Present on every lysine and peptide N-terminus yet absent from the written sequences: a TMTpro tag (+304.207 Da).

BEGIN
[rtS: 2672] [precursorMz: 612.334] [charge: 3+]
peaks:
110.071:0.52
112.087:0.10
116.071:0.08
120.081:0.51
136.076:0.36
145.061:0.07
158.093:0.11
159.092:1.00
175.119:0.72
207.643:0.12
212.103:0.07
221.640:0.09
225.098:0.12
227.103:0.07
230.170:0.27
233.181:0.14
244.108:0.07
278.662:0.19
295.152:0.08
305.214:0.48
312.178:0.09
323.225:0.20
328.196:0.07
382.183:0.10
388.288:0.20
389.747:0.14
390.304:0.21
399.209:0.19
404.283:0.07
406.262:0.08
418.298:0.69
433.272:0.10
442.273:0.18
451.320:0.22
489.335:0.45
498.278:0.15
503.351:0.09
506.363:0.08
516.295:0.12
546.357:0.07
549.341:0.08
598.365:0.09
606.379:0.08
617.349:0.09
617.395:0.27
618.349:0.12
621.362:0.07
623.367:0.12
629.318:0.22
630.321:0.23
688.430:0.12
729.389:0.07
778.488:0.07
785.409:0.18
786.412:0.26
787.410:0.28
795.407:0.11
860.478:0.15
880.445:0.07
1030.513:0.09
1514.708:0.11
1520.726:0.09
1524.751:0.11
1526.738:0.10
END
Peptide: LMMDFDGKNR
Estimated probability: 0.99
Mods: only the fixed ones
Molecular formula: C67[13C]14H133N17[15N]4O22S2
Explained intensity: 27%
Cleavages seen: 5 of 9
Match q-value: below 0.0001
Protein's organism: Homo sapiens
Fragment ions:
imm R-NH3 112.087
imm F 120.081
y1-NH3 158.093
y1 175.119
cleaved tag 305.214
y4²⁺ 389.747
a1 390.304
b1 418.298
b2 549.341
y4 778.488
b4 795.407

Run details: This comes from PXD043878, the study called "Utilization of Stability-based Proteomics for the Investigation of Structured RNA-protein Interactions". Organism of origin: Homo sapiens. Recorded for this sample: strain: LNCaP; material: nuclear lysate. Protein cleavage by trypsin. Spectra from Orbitrap Exploris 480, fragmentation method HCD.